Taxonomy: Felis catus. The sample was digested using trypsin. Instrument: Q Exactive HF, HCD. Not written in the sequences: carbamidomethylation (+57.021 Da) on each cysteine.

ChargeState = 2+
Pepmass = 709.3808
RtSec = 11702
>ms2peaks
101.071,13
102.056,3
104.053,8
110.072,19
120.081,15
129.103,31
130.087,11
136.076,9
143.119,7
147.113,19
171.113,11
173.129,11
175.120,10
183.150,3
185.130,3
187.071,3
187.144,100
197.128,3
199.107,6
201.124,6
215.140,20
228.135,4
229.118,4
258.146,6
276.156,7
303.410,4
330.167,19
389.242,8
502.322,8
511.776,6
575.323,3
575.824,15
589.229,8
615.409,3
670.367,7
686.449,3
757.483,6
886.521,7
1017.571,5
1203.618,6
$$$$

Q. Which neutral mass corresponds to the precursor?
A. 1416.747 Da, obtained as 2 × (m/z − 1.00728).

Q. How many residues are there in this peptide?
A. Its length is 13 residues.

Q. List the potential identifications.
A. TLDAMEAALLLEK
Match probability: 0.99

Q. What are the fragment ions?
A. 147.113 -> y1 +K; 276.156 -> y2 +E; 389.242 -> y3 +L; 502.322 -> y4 +L; 615.409 -> y5 +L; 686.449 -> y6 +A; 757.483 -> y7 +A; 886.521 -> y8 +E; 1017.571 -> y9 +M; 1203.618 -> y11 +DA; 215.140 -> b2 +TL; 330.167 -> b3 +D; 129.103 -> y1-H2O; 130.087 -> y1-NH3; 258.146 -> y2-H2O; 197.128 -> b2-H2O; 187.144 -> a2; 185.130 -> internal-AL; 187.071 -> internal-DA; 201.124 -> internal-LD-CO; 229.118 -> internal-LD; 102.056 -> immonium E; 104.053 -> immonium M

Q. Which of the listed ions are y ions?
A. y1, y2, y3, y4, y5, y6, y7, y8, y9 and y11.